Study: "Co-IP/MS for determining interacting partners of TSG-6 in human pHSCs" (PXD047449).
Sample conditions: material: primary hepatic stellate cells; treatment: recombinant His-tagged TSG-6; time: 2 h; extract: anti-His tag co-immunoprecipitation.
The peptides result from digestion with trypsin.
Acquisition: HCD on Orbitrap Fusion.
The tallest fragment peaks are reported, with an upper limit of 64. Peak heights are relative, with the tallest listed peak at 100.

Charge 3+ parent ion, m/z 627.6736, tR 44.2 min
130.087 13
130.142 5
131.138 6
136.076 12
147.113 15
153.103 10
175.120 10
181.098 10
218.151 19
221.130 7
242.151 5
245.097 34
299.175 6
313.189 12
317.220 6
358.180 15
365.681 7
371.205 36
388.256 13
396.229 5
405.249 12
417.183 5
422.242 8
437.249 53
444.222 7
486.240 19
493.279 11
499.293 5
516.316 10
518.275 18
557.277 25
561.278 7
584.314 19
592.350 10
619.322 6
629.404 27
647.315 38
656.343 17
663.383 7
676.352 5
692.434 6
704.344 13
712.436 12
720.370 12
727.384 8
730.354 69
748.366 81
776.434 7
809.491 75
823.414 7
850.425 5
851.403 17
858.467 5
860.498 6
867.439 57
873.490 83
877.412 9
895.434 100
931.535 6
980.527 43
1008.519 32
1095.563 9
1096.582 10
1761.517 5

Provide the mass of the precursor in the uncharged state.
The expression (m/z − 1.00728) × 3 evaluates to 1879.999 Da.

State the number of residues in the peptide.
Its length is 16 residues.

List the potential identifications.
RVDFETFLPM[Oxidation]LQAVAK (99%)

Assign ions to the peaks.
130.087,y1-NH3
147.113,y1
218.151,y2
242.151,int. LQ
245.097,int. PM[Oxidation]
299.175,int. QAV
313.189,int. LQA
317.220,y3
358.180,int. LPM[Oxidation]
365.681,b6-H2O^2
371.205,b3
388.256,y4
405.249,y8-CH4SO^2
437.249,y8^2
486.240,int. PM[Oxidation]LQ
499.293,y5-NH3
516.316,y5
518.275,b4
557.277,int. PM[Oxidation]LQA
619.322,a5
629.404,y6
647.315,b5
656.343,int. PM[Oxidation]LQAV
712.436,y7-CH4SO
720.370,a6
730.354,b6-H2O
748.366,b6
776.434,y7
809.491,y8-CH4SO
867.439,a7
873.490,y8
895.434,b7
980.527,a8
1008.519,b8

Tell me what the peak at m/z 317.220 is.
The signal at m/z 317.220 corresponds to y3, namely the last 3 residues (VAK), charge 1+.